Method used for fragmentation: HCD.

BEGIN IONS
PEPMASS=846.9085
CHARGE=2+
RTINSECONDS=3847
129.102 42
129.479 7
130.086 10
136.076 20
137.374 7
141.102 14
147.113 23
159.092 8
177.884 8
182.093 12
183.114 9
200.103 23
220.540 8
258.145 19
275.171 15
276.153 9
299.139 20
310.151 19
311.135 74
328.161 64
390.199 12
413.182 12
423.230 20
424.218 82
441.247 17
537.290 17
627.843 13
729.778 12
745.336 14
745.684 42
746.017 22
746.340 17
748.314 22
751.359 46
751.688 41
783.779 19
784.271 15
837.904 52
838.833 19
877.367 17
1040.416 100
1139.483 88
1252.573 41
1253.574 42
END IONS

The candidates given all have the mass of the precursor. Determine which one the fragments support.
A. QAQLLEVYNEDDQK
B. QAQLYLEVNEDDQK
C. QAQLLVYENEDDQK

C (QAQLLVYENEDDQK). The matched b and y ions number 9 for A, 8 for B and 11 for C.

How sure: 0.99
Peak labels: 129.102 -> y1-H2O; 130.086 -> y1-NH3; 136.076 -> Y immonium; 147.113 -> y1; 182.093 -> b2-H2O; 200.103 -> b2; 258.145 -> y2-NH3; 275.171 -> y2; 310.151 -> b3-H2O; 311.135 -> b3-NH3; 328.161 -> b3; 390.199 -> y3; 423.230 -> b4-H2O; 424.218 -> b4-NH3; 441.247 -> b4; 748.314 -> y6; 837.904 -> precursor-H2O²⁺; 877.367 -> y7; 1040.416 -> y8; 1139.483 -> y9; 1252.573 -> y10; 1253.574 -> y10 13C